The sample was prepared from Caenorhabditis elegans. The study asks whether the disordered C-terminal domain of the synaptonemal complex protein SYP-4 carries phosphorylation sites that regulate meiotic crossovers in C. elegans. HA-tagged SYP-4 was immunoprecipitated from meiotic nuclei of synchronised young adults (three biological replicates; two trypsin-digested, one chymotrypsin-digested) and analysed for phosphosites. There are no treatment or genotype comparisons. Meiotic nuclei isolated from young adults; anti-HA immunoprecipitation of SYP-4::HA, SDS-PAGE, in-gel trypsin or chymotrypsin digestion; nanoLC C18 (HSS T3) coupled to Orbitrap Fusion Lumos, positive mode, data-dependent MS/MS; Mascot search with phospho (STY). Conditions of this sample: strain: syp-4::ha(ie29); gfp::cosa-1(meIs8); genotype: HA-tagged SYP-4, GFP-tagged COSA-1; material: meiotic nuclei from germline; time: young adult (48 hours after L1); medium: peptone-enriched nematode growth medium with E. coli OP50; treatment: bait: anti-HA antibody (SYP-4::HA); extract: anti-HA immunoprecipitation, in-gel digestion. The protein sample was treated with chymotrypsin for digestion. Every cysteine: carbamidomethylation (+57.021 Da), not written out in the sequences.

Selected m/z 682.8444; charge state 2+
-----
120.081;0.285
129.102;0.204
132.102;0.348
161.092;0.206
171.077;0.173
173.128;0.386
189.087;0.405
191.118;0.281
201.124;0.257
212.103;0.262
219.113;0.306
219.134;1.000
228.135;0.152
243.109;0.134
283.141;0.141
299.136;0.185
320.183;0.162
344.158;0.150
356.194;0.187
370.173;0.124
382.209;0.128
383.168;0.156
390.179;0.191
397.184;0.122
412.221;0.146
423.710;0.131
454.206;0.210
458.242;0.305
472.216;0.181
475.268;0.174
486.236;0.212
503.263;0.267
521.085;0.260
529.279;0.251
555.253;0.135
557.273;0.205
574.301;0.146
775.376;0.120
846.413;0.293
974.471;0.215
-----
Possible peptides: {"FAGNLASGGAAGATSL": "very strong"}
Molecular formula: C58H93N17O21
Explained intensity: 62%
Backbone bonds with an ion: 10 of 15
Neutral mass: 1363.674 Da
Assignments:
| m/z | ion |
|---|---|
| 132.102 | y1 |
| 219.134 | y2 |
| 320.183 | y3 |
| 219.113 | b2 |
| 390.179 | b4 |
| 503.263 | b5 |
| 574.301 | b6 |
| 775.376 | b9 |
| 846.413 | b10 |
| 974.471 | b12 |
| 201.124 | y2-H2O |
| 486.236 | b5-NH3 |
| 557.273 | b6-NH3 |
| 191.118 | a2 |
| 475.268 | a5 |
| 161.092 | TS-CO internal |
| 171.077 | TS-H2O internal |
| 189.087 | TS internal |
| 228.135 | NL internal |
| 243.109 | AGN internal |
| 356.194 | AGNL internal |
| 120.081 | imm F |